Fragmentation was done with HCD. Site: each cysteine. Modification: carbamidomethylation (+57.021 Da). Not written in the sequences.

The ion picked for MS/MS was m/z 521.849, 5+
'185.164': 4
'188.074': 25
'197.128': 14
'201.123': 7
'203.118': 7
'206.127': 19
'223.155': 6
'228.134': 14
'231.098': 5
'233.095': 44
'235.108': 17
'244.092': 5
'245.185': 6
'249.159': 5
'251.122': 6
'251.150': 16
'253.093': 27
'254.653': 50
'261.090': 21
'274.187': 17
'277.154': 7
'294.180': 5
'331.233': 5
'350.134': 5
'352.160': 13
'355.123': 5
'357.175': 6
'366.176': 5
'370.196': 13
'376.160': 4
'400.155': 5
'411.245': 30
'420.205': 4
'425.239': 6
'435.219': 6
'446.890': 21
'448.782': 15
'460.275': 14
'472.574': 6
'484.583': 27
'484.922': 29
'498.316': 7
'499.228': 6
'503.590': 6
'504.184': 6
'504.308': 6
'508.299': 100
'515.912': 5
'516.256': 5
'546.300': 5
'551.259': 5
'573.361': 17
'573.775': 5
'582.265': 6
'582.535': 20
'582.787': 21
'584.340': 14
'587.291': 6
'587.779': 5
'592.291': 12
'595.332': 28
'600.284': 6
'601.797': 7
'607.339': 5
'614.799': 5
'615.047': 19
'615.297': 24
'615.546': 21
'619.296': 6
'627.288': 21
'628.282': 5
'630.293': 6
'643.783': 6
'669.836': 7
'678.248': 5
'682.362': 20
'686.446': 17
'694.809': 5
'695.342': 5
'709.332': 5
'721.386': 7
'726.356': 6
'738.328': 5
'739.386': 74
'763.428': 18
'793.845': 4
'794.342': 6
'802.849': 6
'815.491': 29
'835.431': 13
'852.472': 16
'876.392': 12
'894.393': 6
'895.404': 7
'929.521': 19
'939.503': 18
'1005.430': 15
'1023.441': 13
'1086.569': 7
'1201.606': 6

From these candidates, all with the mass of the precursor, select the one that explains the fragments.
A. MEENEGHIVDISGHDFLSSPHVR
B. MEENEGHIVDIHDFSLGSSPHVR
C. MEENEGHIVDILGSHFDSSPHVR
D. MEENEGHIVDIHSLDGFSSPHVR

B = MEENEGHIVDIHDFSLGSSPHVR. Number of matched b and y ions: 12 for A, 17 for B, 12 for C and 14 for D.

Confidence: confident, 99%
Ions assigned: y2 = 274.187; y3 = 411.245; y3^2 = 206.127; y4 = 508.299; y4^2 = 254.653; y5 = 595.332; y6 = 682.362; y7 = 739.386; y7^2 = 370.196; y8 = 852.472; y9 = 939.503; y10 = 1086.569; y11 = 1201.606; y12^2 = 669.836; y12^3 = 446.890; y13^3 = 484.583; b2 = 261.090; y11-H2O^2 = 592.291; a2 = 233.095; internal SL = 201.123; internal HI-CO = 223.155; internal FS = 235.108; internal EN = 244.092; internal HI = 251.150; internal HD = 253.093; internal DFS = 350.134; internal DIH = 366.176; y13^3 M+1 = 484.922